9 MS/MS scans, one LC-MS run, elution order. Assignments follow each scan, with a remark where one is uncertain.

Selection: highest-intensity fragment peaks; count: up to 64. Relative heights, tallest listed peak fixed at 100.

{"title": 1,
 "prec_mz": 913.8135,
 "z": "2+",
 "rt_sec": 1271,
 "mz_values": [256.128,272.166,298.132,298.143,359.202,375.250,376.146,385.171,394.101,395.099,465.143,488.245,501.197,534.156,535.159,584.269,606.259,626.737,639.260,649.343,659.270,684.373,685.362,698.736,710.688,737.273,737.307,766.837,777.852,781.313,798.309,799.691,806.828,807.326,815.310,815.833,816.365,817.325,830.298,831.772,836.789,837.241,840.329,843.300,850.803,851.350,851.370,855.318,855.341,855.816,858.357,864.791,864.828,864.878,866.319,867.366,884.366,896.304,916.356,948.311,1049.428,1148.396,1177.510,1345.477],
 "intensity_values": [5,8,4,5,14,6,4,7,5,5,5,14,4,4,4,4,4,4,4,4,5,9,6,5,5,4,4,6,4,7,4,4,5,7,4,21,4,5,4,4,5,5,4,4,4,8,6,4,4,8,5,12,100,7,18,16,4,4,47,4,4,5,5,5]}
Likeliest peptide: S[Phospho]PEASQT[Phospho]DS[Phospho]PVESPR, probability 75%; else S[Phospho]PEAS[Phospho]QTDS[Phospho]PVESPR, probability 15%
Same sequence; the site is what is uncertain.
Precursor neutral mass: 1825.612 Da
Peak labels (first sequence):
359.202 y3
488.245 y4
684.373 y6
851.370 y7
394.101 b3
465.143 b4
1049.428 y9-H3PO4
1177.510 y10-H3PO4
1345.477 y11-NH3
534.156 b5-H2O
864.828 precursor-H3PO4++
298.143 int. PEA
385.171 int. PEAS

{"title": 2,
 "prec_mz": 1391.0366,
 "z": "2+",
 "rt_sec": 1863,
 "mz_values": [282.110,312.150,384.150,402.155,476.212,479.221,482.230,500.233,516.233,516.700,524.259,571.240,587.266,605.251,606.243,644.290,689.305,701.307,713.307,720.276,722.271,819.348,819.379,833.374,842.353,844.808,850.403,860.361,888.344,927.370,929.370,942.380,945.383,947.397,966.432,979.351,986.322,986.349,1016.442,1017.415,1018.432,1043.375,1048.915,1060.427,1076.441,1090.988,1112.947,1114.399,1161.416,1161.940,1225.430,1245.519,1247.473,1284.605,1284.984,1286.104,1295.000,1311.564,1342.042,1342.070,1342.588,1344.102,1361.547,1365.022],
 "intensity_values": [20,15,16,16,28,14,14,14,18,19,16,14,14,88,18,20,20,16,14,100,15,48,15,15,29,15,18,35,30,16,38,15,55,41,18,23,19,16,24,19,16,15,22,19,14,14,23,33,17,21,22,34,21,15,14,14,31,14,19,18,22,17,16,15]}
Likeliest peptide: unassigned
Precursor neutral mass: 2780.059 Da

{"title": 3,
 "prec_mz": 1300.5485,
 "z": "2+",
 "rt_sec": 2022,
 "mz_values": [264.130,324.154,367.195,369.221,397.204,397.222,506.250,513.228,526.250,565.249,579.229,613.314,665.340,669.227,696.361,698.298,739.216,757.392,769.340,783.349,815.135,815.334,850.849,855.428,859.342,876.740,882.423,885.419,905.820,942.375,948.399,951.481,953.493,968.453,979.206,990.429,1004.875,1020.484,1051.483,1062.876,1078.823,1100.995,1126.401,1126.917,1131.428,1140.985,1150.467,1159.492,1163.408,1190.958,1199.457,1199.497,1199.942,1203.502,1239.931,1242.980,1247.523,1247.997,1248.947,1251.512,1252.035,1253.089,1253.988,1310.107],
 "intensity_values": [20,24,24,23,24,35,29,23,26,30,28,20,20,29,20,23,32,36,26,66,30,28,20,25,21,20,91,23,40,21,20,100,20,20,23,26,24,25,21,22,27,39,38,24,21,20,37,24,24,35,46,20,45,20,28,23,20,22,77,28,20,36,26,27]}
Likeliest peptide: none found
Precursor neutral mass: 2599.082 Da

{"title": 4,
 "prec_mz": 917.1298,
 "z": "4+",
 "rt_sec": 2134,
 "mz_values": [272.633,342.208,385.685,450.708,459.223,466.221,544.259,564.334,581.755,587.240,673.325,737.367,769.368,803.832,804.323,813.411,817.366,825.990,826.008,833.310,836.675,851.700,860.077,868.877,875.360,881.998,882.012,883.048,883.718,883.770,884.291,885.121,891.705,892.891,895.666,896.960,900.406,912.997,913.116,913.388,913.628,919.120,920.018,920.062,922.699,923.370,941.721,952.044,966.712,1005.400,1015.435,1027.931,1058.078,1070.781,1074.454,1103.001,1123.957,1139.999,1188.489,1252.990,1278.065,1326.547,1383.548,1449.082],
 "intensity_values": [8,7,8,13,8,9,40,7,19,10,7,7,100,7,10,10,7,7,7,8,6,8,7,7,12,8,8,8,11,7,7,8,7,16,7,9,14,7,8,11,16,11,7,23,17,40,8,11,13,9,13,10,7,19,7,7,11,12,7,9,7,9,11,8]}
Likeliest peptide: GSGEKPVS[Phospho]APGDDTESLHSQGEEEFDMPQPPHGH, probability 25%; else GS[Phospho]GEKPVSAPGDDTESLHSQGEEEFDMPQPPHGH, probability 25%
Same sequence; the site is what is uncertain.
Precursor neutral mass: 3664.490 Da
Peak labels (first sequence):
544.259 y5
272.633 y5++
769.368 y7
900.406 y8
450.708 y8++
1015.435 y9
581.755 y10++
803.832 y14++
459.223 b5
1383.548 b26++
922.699 b26+++
1449.082 b27++
1027.931 y18-NH3++
804.323 b8-H2O
875.360 b9-H2O

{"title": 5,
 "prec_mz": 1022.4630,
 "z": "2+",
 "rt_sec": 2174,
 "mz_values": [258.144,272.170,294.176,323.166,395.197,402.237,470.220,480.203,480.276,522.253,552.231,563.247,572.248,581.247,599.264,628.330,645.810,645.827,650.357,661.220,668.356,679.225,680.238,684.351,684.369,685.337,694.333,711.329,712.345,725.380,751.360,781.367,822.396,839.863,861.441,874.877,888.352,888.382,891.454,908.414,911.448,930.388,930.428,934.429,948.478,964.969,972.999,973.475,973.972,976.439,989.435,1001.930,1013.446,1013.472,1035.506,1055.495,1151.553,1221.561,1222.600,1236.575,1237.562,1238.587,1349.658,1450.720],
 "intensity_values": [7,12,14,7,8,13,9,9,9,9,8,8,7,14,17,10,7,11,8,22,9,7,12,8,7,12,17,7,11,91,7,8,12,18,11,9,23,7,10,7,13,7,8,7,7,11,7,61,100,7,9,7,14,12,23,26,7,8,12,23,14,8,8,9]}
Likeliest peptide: PPVVSSTNEGSPS[Phospho]PPEPTGK, probability 90%
Modifications: phosphorylation on S13
Backbone bonds with an ion: 8 of 19
Precursor neutral mass: 2042.911 Da
Peak labels:
402.237 y4
628.330 y6
725.380 y7
989.435 y9
294.176 b3
480.276 b5
668.356 b7
911.448 b9
1055.495 b11
891.454 y9-H3PO4
1035.506 y11-H3PO4
650.357 b7-H2O
1221.561 b13-H3PO4
973.475 precursor-H3PO4++
1013.472 precursor-H2O++
522.253 int. PPEPT
973.972 precursor-H3PO4++ isotope

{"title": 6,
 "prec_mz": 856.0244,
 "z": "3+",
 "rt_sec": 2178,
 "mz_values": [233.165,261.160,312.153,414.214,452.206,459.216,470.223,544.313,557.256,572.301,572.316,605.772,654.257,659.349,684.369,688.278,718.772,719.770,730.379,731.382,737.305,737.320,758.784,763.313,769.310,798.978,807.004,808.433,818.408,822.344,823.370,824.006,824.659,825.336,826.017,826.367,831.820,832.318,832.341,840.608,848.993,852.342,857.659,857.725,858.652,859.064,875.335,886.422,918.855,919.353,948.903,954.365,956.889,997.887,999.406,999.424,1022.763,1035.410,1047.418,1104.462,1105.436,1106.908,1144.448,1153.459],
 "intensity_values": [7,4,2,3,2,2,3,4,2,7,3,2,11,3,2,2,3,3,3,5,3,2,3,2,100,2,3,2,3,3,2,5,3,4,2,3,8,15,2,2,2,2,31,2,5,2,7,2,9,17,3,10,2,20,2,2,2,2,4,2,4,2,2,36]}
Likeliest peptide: FLPDVSASSPEEPHSDS[Phospho]EGAGSGAR, probability 40%; else FLPDVSASSPEEPHSDSEGAGS[Phospho]GAR, probability 25%; else FLPDVSASSPEEPHS[Phospho]DSEGAGSGAR, probability 20%
Same sequence; the site is what is uncertain.
Precursor neutral mass: 2565.051 Da
Peak labels (first sequence):
654.257 y13++
718.772 y14++
831.820 y16++
875.335 y17++
918.855 y18++
954.365 y19++
997.887 y20++
1047.418 y21++
1153.459 y23++
769.310 y23+++
807.004 y24+++
261.160 b2
572.301 b5
659.349 b6
730.379 b7
948.903 y20-H3PO4++
1104.462 y23-H3PO4++
1144.448 y23-H2O++
886.422 b9-H2O
233.165 a2
544.313 a5
823.370 precursor-H3PO4+++
312.153 int. PDV
470.223 int. PDVSA
557.256 int. PDVSAS
832.318 y16++ isotope
919.353 y18++ isotope

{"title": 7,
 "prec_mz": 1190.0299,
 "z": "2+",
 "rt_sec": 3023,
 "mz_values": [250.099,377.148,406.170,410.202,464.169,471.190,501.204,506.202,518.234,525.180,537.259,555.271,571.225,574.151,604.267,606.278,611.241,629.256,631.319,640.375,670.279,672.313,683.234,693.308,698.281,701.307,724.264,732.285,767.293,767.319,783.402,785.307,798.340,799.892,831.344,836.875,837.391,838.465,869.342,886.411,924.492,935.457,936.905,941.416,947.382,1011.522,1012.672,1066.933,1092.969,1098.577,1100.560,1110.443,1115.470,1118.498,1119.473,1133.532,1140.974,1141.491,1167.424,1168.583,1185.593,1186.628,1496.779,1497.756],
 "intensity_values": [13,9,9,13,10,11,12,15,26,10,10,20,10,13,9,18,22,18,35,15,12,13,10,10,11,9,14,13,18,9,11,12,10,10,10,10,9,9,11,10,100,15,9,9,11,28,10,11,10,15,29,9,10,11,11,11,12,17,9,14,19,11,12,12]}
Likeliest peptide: SSGYFSSS[Phospho]PTLSSSPPVLC[Carbamidomethyl]NPK, probability 80%
Precursor neutral mass: 2378.045 Da
Peak labels:
518.234 y4
631.319 y5
924.492 y8
1011.522 y9
1098.577 y10
1185.593 y11
1496.779 y14
629.256 b6
501.204 y4-NH3
1168.583 y11-NH3
783.402 y15-H3PO4++
377.148 b4-H2O
611.241 b6-H2O
698.281 b7-H2O
785.307 b8-H3PO4

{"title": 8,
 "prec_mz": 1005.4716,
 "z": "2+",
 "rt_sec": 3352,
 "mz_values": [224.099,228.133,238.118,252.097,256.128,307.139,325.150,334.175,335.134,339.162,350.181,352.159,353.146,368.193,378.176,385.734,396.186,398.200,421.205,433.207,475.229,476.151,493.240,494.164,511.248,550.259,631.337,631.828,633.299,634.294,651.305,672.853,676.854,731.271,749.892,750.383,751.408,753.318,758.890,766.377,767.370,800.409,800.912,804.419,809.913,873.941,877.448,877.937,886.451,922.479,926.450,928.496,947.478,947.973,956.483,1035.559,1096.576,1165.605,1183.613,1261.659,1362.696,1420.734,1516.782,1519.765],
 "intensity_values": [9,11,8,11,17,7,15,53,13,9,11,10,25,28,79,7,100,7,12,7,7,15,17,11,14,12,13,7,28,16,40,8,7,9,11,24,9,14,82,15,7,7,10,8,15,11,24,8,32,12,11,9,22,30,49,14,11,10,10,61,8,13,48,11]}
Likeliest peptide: ASPGT[Phospho]PGTPELRPTFSPAF, probability 65%; else AS[Phospho]PGTPGTPELRPTFSPAF, probability 35%
Same sequence; the site is what is uncertain.
Precursor neutral mass: 2008.929 Da
Peak labels (first sequence):
334.175 y3
421.205 y4
766.377 y7
922.479 y8
1035.559 y9
1261.659 y11
631.337 y11++
1362.696 y12
1516.782 y14
758.890 y14++
926.450 y17++
256.128 b3
494.164 b5
749.892 y14-H2O++
750.383 y14-NH3++
800.409 y15-H3PO4++
877.448 y17-H3PO4++
238.118 b3-H2O
396.186 b5-H3PO4
476.151 b5-H2O
493.240 b6-H3PO4
550.259 b7-H3PO4
651.305 b8-H3PO4
731.271 b8-H2O
672.853 b14-H3PO4++
873.941 b18-H3PO4++
228.133 a3
956.483 precursor-H3PO4++
433.207 int. PTFS
800.912 y15-H3PO4++ isotope

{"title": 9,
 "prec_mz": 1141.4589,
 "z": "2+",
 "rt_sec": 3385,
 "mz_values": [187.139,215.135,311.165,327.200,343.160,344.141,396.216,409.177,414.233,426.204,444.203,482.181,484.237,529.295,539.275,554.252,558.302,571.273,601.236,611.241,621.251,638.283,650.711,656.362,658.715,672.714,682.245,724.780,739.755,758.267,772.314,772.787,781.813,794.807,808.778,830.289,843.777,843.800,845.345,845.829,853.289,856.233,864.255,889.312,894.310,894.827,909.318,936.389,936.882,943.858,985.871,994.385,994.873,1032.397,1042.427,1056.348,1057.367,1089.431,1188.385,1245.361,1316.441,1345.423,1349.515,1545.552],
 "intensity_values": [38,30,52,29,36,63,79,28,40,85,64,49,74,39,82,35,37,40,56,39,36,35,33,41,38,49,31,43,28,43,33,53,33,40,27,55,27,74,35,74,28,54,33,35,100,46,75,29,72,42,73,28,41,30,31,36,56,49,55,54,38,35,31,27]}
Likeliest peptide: SLPGES[Phospho]EEM[Oxidation]MEEVDQVTLY, probability 60%; else SLPGES[Phospho]EEMM[Oxidation]EEVDQVTLY, probability 5%
Same sequence; the site is what is uncertain.
Precursor neutral mass: 2280.903 Da
Peak labels (first sequence):
396.216 y3
484.237 b5
909.318 b8
1056.348 b9
1316.441 b11
1089.431 b10-H3PO4

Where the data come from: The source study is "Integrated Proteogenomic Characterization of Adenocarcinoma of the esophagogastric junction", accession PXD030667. The sample is from Homo sapiens. Proteins were cut into peptides with trypsin. Tandem mass spectra were obtained on autoflex.